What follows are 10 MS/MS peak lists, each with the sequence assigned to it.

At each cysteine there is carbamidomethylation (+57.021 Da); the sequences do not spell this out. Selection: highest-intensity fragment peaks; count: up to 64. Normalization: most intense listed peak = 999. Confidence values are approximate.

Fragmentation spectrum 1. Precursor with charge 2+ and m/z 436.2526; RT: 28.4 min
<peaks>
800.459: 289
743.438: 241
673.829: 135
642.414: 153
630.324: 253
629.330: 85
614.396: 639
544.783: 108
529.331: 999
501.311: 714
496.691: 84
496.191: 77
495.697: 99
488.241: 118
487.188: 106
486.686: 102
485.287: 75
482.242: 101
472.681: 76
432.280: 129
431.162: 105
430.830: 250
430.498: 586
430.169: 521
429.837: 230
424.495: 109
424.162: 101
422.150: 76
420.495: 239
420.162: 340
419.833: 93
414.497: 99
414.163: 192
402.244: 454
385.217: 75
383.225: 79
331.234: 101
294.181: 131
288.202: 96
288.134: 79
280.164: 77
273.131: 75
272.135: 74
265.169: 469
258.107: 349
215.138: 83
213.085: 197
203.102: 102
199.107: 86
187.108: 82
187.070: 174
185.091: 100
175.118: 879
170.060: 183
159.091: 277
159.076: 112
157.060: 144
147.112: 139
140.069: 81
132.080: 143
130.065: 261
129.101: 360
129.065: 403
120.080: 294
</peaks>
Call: AGELVNLR
Estimated confidence: secure
Other candidates: none in contention
Monoisotopic mass: 870.4923 Da
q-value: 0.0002
Measured neutral mass: 870.491 Da
Order taken from the database: none
Fragment annotation: y1 175.118 | y2 288.202 | y3 402.244 | y4 501.311 | y5 614.396 | y6 743.438 | y7 800.459 | b2 129.065 | b3 258.107 | y3-NH3 385.217

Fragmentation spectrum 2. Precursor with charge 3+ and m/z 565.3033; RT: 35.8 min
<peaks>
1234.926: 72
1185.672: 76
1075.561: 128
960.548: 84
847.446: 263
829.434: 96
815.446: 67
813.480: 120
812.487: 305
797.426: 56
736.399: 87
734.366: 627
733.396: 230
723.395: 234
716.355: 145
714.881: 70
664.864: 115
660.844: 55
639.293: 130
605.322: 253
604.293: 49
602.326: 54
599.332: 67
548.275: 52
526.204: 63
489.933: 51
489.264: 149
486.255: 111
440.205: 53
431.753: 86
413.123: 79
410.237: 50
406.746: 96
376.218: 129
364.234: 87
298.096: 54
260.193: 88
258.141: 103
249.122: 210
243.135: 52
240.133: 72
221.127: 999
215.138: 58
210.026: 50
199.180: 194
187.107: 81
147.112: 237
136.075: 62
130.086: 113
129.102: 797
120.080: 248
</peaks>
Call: TFLEKDLIETQTQK
Estimated confidence: secure
Other candidates: none in contention
Monoisotopic mass: 1692.8934 Da
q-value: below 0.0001
Measured neutral mass: 1692.888 Da
Order taken from the database: T1-F2, L3-E4, T10-Q11, T12-Q13
Fragment annotation: y1 147.112 | y3 376.218 | y5 605.322 | y9 1075.561 | y10 2+ 602.326 | y12 2+ 723.395 | b2 249.122 | b6 734.366 | b7 847.446 | b8 960.548 | y1-H2O 129.102 | y1-NH3 130.086 | y2-NH3 258.141 | y12-NH3 2+ 714.881 | b6-H2O 716.355 | b7-H2O 829.434 | a2 221.127 | int LE-CO 215.138 | int LE 243.135 | int LEKD 486.255 | immonium F 120.080

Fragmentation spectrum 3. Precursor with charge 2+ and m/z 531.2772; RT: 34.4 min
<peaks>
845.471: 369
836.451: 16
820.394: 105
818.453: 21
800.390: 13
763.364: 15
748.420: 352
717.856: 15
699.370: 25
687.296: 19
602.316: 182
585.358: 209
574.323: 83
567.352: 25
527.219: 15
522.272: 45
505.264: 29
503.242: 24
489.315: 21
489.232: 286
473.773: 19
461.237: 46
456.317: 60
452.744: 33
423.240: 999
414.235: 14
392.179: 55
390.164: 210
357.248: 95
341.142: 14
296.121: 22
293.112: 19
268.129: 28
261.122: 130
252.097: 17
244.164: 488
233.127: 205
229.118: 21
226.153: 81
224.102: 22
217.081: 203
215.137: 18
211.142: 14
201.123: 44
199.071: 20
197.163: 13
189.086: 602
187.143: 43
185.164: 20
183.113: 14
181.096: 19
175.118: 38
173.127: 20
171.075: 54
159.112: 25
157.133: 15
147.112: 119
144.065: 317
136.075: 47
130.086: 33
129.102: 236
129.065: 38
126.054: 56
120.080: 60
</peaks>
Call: DTPYEVLPK
Estimated confidence: secure
Other candidates: none in contention
Monoisotopic mass: 1060.5441 Da
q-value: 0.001
Measured neutral mass: 1060.540 Da
Order taken from the database: D1-T2
Fragment annotation: y1 147.112 | y2 244.164 | y3 357.248 | y4 456.317 | y5 585.358 | y6 748.420 | y7 845.471 | y7 2+ 423.240 | b2 217.081 | y1-H2O 129.102 | y1-NH3 130.086 | y2-H2O 226.153 | y5-H2O 567.352 | y7-H2O 2+ 414.235 | b2-H2O 199.071 | b3-H2O 296.121 | b6-H2O 687.296 | a2 189.086 | parent-H2O 2+ 522.272 | int EV-CO 201.123 | int LP 211.142 | int EV 229.118 | int PY-CO 233.127 | int PY 261.122 | int YE 293.112 | int PYE 390.164 | int YEV 392.179 | int PYEV 489.232 | int YEVL 505.264 | int PYEVL 602.316 | int PYEVLP 699.370 | immonium Y 136.075

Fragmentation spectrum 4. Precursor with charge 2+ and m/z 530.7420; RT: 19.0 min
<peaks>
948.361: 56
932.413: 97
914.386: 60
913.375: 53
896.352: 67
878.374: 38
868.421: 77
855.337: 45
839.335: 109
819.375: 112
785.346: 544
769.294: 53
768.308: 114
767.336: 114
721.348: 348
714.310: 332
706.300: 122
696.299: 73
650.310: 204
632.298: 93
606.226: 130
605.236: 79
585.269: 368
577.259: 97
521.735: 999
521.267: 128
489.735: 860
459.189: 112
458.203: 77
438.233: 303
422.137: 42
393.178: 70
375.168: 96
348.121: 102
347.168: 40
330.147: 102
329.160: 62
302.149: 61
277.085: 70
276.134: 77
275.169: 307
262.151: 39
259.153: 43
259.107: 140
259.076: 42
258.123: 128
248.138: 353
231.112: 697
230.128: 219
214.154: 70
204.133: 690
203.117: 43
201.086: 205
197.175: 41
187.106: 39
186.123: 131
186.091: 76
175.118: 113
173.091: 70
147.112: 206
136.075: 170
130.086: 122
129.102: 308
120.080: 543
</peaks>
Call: QFAEM[Oxidation]YAGK
Estimated confidence: secure
Other candidates: none in contention
Monoisotopic mass: 1059.4695 Da
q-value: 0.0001
Measured neutral mass: 1059.469 Da
Order taken from the database: none
Fragment annotation: y1 147.112 | y2 204.133 | y3 275.169 | y4 438.233 | y5 585.269 | y6 714.310 | y7 785.346 | y7 2+ 393.178 | y8 932.413 | b2 276.134 | b3 347.168 | y1-H2O 129.102 | y1-NH3 130.086 | y2-H2O 186.123 | y2-NH3 187.106 | y5-CH4SO 521.267 | y6-CH4SO 650.310 | y6-H2O 696.299 | y7-CH4SO 721.348 | y7-H2O 767.336 | y8-CH4SO 868.421 | b2-H2O 258.123 | b2-NH3 259.107 | b3-H2O 329.160 | b3-NH3 330.147 | b4-H2O 458.203 | b4-NH3 459.189 | b5-H2O 605.236 | b5-NH3 606.226 | b6-H2O 768.308 | b7-H2O 839.335 | b8-H2O 896.352 | a2 248.138 | parent-H2O 2+ 521.735 | int AE-CO 173.091 | int AE 201.086 | int EM[Oxidation]-H2O 259.076 | int EM[Oxidation] 277.085 | int AEM[Oxidation] 348.121 | immonium F 120.080 | immonium Y 136.075

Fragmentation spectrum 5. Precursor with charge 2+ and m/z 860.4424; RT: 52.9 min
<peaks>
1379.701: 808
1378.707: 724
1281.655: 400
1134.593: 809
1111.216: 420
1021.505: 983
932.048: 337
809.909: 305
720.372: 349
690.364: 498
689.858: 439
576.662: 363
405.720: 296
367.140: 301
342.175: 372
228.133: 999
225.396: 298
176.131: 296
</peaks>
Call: INNPFLDSVTEETIK
Estimated confidence: probable
Other candidates: none in contention
Monoisotopic mass: 1718.8727 Da
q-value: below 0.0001
Measured neutral mass: 1718.870 Da
Order taken from the database: I1-N2, D7-V9, T10-K15
Fragment annotation: y6 720.372 | y9 1021.505 | y10 1134.593 | y11 1281.655 | y12 1378.707 | y12 2+ 689.858 | b2 228.133 | b3 342.175 | y12 2+ M+1 690.364 | y12 M+1 1379.701

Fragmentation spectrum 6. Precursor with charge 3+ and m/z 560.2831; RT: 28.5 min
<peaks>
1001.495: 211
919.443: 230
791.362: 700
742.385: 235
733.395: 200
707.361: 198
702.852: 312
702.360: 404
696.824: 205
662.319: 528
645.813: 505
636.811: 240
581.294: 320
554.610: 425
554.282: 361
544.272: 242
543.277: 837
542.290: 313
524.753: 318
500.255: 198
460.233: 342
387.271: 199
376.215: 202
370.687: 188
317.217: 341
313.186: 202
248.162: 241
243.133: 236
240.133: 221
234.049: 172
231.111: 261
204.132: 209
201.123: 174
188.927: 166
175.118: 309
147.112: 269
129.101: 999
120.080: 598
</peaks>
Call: QFLELEKESGQQSR
Estimated confidence: secure
Other candidates: none in contention
Monoisotopic mass: 1677.8322 Da
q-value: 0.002
Measured neutral mass: 1677.827 Da
Order taken from the database: Q1-F2, E4-L5, S9-G10, Q11-S13
Fragment annotation: y1 175.118 | y6 662.319 | y7 791.362 | y8 919.443 | y8 2+ 460.233 | y9 2+ 524.753 | y11 2+ 645.813 | y12 2+ 702.360 | b10 2+ 581.294 | b4-H2O 500.255 | b6-H2O 742.385 | b9-NH3 2+ 544.272 | b11-NH3 2+ 636.811 | parent-H2O 3+ 554.282 | parent-NH3 3+ 554.610 | int LE 243.133 | immonium F 120.080

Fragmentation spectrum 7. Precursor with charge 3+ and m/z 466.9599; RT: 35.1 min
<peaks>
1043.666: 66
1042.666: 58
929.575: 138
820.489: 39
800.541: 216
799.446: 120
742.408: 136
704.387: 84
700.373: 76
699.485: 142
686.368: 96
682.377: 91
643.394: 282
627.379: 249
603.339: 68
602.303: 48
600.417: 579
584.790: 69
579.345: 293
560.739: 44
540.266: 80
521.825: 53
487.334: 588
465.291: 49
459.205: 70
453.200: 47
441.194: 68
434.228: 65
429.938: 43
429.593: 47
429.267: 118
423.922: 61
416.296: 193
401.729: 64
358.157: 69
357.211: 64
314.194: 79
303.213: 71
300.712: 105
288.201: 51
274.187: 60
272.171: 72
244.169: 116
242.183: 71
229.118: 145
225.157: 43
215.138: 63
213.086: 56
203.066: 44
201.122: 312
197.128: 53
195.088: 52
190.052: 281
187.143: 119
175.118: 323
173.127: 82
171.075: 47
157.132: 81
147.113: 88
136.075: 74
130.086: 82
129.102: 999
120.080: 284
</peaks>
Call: IKDLETVIALKR
Estimated confidence: secure
Other candidates: none in contention
Monoisotopic mass: 1397.8606 Da
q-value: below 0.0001
Measured neutral mass: 1397.858 Da
Order taken from the database: none
Fragment annotation: y1 175.118 | y2 303.213 | y3 416.296 | y4 487.334 | y4 2+ 244.169 | y5 600.417 | y5 2+ 300.712 | y6 699.485 | y7 800.541 | y8 929.575 | y8 2+ 465.291 | y9 1042.666 | y10 2+ 579.345 | y11 2+ 643.394 | y11 3+ 429.267 | b2 242.183 | b3 357.211 | b7 799.446 | b2-NH3 225.157 | b6-H2O 682.377 | int TV-CO 173.127 | int TV 201.122 | int DL 229.118 | int DLE 358.157 | int DLET 459.205 | y9 M+1 1043.666

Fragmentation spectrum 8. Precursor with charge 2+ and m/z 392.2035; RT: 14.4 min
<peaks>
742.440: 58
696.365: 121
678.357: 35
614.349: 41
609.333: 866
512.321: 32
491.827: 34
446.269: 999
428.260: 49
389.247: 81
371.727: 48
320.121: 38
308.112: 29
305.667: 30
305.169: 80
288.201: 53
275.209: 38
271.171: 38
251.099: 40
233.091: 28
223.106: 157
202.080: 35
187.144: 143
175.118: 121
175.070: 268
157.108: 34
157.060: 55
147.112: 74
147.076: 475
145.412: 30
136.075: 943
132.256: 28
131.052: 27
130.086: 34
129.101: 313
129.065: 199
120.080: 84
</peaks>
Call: SSYGTIR
Estimated confidence: secure
Other candidates: none in contention
Monoisotopic mass: 782.3923 Da
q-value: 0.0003
Measured neutral mass: 782.392 Da
Order taken from the database: none
Fragment annotation: y1 175.118 | y2 288.201 | y3 389.247 | y4 446.269 | y5 609.333 | y5 2+ 305.169 | y6 696.365 | b2 175.070 | y1-H2O 157.108 | y2-NH3 271.171 | y4-H2O 428.260 | y6-H2O 678.357 | b2-H2O 157.060 | b3-H2O 320.121 | a2 147.076 | int SY-CO 223.106 | int SY-H2O 233.091 | int SY 251.099 | immonium Y 136.075

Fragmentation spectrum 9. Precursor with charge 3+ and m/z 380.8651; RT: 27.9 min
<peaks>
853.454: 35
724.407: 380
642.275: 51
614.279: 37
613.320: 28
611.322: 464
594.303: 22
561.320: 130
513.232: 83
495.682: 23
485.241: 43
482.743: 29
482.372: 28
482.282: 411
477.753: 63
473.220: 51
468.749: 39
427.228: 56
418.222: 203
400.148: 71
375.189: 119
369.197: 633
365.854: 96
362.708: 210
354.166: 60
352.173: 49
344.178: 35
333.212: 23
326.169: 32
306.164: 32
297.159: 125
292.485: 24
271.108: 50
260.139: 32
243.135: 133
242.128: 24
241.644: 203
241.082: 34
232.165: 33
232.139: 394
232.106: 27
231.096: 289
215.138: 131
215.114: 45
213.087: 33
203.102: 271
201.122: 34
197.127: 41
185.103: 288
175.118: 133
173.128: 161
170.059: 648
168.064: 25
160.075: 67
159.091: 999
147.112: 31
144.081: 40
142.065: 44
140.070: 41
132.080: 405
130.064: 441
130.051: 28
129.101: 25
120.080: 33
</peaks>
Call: WTELEIHGR
Estimated confidence: secure
Other candidates: none in contention
Monoisotopic mass: 1139.5724 Da
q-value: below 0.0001
Measured neutral mass: 1139.573 Da
Order taken from the database: none
Fragment annotation: y1 175.118 | y2 232.139 | y3 369.197 | y3 2+ 185.103 | y4 482.282 | y4 2+ 241.644 | y5 611.322 | y5 2+ 306.164 | y6 724.407 | y6 2+ 362.708 | y7 853.454 | y7 2+ 427.228 | y8 2+ 477.753 | y2-NH3 215.114 | y3-NH3 352.173 | y5-NH3 594.303 | y5-H2O 2+ 297.159 | y7-H2O 2+ 418.222 | y8-H2O 2+ 468.749 | a2 260.139 | parent-NH3 3+ 375.189 | int TE-CO 203.102 | int TE-H2O 213.087 | int TE 231.096 | int TEL-H2O 326.169 | int TEL 344.178 | int TELE 473.220 | immonium W 159.091

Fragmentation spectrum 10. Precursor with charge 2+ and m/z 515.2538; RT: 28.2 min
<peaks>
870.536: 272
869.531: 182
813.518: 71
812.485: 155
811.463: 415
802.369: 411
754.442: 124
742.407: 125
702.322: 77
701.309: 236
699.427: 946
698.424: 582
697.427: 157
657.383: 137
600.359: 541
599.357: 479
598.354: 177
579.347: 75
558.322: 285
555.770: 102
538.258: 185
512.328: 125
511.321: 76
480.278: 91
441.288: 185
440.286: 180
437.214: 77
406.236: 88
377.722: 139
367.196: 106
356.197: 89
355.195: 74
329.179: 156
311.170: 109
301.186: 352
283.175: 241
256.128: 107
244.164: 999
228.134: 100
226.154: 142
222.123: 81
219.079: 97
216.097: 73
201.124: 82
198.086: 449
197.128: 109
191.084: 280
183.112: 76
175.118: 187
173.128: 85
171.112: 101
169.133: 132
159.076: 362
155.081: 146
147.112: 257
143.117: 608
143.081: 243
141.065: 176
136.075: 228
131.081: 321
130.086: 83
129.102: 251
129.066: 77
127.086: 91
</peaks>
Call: GAVTYTFDR
Estimated confidence: probable
Other candidates: none in contention
Monoisotopic mass: 1028.4927 Da
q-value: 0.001
Measured neutral mass: 1028.493 Da
Order taken from the database: G1-A2, F7-D8
Fragment annotation: y1 175.118 | y3 437.214 | y4 538.258 | y6 802.369 | b2 129.066 | b3 228.134 | b4 329.179 | b4-H2O 311.170 | a4 301.186 | immonium Y 136.075

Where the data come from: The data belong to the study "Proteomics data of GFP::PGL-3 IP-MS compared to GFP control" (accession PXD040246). Sampled organism(s): Caenorhabditis elegans. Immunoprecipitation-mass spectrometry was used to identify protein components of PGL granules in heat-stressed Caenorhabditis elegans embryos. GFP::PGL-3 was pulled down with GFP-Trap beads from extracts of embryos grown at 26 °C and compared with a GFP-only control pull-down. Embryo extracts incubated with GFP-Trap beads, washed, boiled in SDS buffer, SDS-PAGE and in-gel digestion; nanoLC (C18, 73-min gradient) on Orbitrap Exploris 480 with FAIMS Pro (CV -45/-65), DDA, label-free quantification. Experimental condition: material: embryos; treatment: heat stress (26 °C); extract: GFP-Trap immunoprecipitation. Cleavage enzyme: trypsin. Fragmentation was carried out by HCD, with Orbitrap Exploris 480 as the instrument.